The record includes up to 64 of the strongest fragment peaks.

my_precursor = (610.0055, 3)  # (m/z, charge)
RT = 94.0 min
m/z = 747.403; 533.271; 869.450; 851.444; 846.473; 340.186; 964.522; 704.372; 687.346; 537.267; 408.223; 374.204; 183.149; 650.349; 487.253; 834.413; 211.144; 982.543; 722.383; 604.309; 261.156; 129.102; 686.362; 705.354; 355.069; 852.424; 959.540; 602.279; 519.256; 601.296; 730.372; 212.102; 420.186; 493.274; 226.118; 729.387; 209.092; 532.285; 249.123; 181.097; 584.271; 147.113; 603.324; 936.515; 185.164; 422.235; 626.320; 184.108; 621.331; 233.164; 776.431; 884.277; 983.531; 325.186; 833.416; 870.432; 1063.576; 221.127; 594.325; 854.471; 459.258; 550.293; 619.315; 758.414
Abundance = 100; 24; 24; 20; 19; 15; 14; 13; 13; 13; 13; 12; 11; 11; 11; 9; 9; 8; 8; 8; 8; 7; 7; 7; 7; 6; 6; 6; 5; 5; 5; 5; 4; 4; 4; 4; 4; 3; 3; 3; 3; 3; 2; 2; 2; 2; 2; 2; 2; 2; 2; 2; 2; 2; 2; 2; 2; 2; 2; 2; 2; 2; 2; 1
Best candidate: QPPNLATFIVPLEFNK
P(correct): 99%
PTMs: none; Elemental formula: C87H134N20O23; Monoisotopic mass: 1826.9931 Da; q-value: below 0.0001; Residues whose order the peaks leave open: Q1-P2, P3-L5
Marked peaks: {"147.113": "y1+", "261.156": "y2+", "408.223": "y3+", "537.267": "y4+", "650.349": "y5+", "747.403": "y6+", "374.204": "y6++", "846.473": "y7+", "226.118": "b2+", "550.293": "b5+", "621.331": "b6+", "722.383": "b7+", "869.450": "b8+", "982.543": "b9+", "129.102": "y1-H2O+", "519.256": "y4-H2O+", "729.387": "y6-H2O+", "730.372": "y6-NH3+", "209.092": "b2-NH3+", "420.186": "b4-NH3+", "532.285": "b5-H2O+", "533.271": "b5-NH3+", "603.324": "b6-H2O+", "604.309": "b6-NH3+", "704.372": "b7-H2O+", "705.354": "b7-NH3+", "851.444": "b8-H2O+", "852.424": "b8-NH3+", "964.522": "b9-H2O+", "183.149": "int(PL-CO)", "184.108": "int(PN-CO)", "211.144": "int(PL)", "212.102": "int(PN)", "221.127": "int(TF-CO)", "249.123": "int(TF)", "325.186": "int(PNL)", "340.186": "int(PLE)", "487.253": "int(PLEF)", "493.274": "int(PPNLA)", "594.325": "int(PPNLAT)", "601.296": "int(PLEFN)"}

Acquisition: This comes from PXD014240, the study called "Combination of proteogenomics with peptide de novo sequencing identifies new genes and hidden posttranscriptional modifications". Taxonomy: Sordaria macrospora. The sample: strain: R19027 (wild type); genotype: wild type; genome: PRJNA391581; material: mycelium; time: 7 days; medium: BMM liquid medium; method: trypsin digestion, pH 8. Peptides were produced with trypsin as the protease.